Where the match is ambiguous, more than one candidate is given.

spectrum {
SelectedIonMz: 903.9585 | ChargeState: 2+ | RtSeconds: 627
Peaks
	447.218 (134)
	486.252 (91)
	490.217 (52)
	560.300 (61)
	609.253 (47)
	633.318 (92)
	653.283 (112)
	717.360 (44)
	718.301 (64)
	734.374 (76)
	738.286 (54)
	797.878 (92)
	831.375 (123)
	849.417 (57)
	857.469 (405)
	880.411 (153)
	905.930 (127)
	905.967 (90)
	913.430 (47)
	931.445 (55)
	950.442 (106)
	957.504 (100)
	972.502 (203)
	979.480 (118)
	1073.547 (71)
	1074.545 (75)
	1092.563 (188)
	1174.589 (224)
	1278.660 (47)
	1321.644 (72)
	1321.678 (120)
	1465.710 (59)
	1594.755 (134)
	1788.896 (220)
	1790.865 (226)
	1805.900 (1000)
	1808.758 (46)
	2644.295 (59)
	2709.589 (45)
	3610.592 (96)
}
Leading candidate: LVESGFTTDPVTIE(cam)NK, 0.70; or something else, 0.30
Precursor neutral mass: 1805.902 Da
Peak annotations: 447.22 y3; 486.25 b5; 560.30 y4; 633.32 b6; 734.37 b7; 797.88 y14²⁺; 857.47 y7; 950.44 b9; 972.50 y8; 1073.55 y9; 1074.55 y9+i; 1174.59 y10; 1321.68 y11; 1465.71 y13; 1594.76 y14

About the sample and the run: Sample: Mus musculus. The study asks how loss of LRRC23, a protein needed to stabilise the sperm axoneme, changes the sperm proteome. Whole sperm from Lrrc23 wild-type and knockout mice were compared by label-free proteomics, one run per genotype. Recorded for this sample: material: sperm; genotype: wild type; extract: urea lysate, trypsin digest. Digestion protease: trypsin. The data come from timsTOF Pro.